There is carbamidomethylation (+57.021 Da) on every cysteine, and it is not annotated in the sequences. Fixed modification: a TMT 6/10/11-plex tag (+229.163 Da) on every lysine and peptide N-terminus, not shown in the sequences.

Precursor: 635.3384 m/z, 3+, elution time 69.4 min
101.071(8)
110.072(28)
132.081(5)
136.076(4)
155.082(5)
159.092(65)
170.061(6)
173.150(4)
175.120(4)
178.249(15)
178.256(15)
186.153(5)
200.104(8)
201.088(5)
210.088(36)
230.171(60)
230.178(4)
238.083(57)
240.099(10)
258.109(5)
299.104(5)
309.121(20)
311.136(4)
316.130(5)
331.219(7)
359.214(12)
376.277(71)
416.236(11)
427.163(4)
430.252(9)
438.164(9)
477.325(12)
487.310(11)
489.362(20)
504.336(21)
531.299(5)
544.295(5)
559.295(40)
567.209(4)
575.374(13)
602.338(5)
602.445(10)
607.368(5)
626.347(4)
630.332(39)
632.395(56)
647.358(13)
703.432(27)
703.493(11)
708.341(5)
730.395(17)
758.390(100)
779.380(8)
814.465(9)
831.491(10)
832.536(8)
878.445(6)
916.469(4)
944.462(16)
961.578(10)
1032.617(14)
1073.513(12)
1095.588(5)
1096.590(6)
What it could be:
  EAEAQWEQAGAQK (prob. 99%)
PTMs: only the fixed ones | Elemental formula: C77[13C]8H132N20[15N]2O27 | Precursor mass error: +4.8 ppm | Explained intensity: 62% | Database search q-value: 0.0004 | From protein: Nuclease SbcCD subunit C (Dhaf_0760, B8FW38) | Order not fixed by the main ion series: none
Ion assignments: 758.390 b5; 376.277 y1; 159.092 immonium W; 230.171 tag ion; 632.395 y4; 559.295 b3; 630.332 b4; 703.432 y5; 504.336 y2; 730.395 a5; 944.462 b6; 575.374 y3; 359.214 b1; 1073.513 b7; 487.310 y2-NH3; 240.099 EQ-H2O internal; 831.491 y6; 814.465 y6-NH3; 430.252 b2; 200.104 AQ internal; 101.071 immonium Q; 331.219 a1; 316.130 WE internal; 602.338 a4; 201.088 AE internal; 531.299 a3; 258.109 EQ internal

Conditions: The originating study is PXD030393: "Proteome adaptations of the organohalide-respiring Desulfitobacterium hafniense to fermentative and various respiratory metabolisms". Sample from Desulfitobacterium hafniense DCB-2. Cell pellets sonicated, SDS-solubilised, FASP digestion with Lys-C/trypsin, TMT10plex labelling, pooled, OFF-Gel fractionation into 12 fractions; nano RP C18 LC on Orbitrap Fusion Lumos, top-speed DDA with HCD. Sample details: strain: DCB-2; material: cells; extract: OFF-Gel peptide fraction; fraction: 01. Proteolytic enzyme: trypsin. Fragmentation by HCD; spectra measured on Orbitrap Fusion Lumos.